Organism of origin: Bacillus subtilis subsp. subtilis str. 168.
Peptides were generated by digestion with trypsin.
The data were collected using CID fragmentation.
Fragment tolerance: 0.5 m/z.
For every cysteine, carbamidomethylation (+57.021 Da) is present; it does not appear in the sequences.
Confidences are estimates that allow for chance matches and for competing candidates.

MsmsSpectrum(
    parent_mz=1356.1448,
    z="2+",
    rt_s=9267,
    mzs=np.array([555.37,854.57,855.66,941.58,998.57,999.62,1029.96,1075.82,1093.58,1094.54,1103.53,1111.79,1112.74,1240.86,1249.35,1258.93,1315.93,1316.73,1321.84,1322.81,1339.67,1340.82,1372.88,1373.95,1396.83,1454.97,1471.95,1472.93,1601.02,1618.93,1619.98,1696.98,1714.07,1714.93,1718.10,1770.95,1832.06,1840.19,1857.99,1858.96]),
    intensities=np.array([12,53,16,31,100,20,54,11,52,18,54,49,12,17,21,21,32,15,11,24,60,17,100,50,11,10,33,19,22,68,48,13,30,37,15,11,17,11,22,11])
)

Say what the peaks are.
y4 = 555.37 | y7 = 854.57 | y8 = 941.58 | y9 = 998.57 | y10 = 1111.79 | y11 = 1258.93 | y12 = 1315.93 | y13 = 1372.88 | y14 = 1471.95 | y15 = 1618.93 | y16 = 1718.10 | y17 = 1832.06 | y19++ = 1029.96 | y20++ = 1103.53 | y22++ = 1249.35 | b9 = 1093.58 | b11 = 1339.67 | b12 = 1396.83 | b15 = 1714.07 | b16 = 1770.95 | b17 = 1857.99 | y14-NH3 = 1454.97 | b11-H2O = 1321.84 | b11-NH3 = 1322.81 | b15-NH3 = 1696.98 | b17-H2O = 1840.19 | b10 or y11-H2O = 1240.86 | b14 or y15-H2O = 1601.02 | y7 13C = 855.66 | y9 13C = 999.62 | b9 13C = 1094.54 | y10 13C = 1112.74 | b11 13C = 1340.82 | y13 13C = 1373.95 | y14 13C = 1472.93 | y15 13C = 1619.98 | b15 13C = 1714.93 | b17 13C = 1858.96

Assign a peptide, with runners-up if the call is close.
1) DVYEFPENVFVGGFIGSPAMNFFK, 0.99

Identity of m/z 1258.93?
The peak at m/z 1258.93 is the ion y11, which here means the last 11 residues (FIGSPAMNFFK), charge 1+.

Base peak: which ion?
m/z 1372.88 = y13; the last 13 residues (GGFIGSPAMNFFK), charge 1+.

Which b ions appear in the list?
b9, b11, b12, b15, b16 and b17.